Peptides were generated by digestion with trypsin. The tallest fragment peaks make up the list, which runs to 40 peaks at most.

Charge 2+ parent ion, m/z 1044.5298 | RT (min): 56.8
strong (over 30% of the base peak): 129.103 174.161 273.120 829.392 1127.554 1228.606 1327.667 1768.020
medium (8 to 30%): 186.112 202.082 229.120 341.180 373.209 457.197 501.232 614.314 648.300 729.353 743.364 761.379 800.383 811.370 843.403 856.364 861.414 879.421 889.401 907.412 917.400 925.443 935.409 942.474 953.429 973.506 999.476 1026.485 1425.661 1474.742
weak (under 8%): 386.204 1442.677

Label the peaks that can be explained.
- 373.209: y3
- 829.392: y7
- 942.474: y8
- 1127.554: y10
- 1228.606: y11
- 1327.667: y12
- 1474.742: y13
- 202.082: b2
- 273.120: b3
- 386.204: b4
- 501.232: b5
- 614.314: b6
- 761.379: b7
- 129.103: y1-H2O
- 925.443: y8-NH3
- 729.353: y13-NH3^2
- 743.364: b7-H2O
- 229.120: internal ID

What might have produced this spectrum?
SNAIDLFVTGQIPTEEPEK
Conf.: 99%

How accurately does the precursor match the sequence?
The mass error is +1.3 ppm, as the calculated m/z is 1044.5284.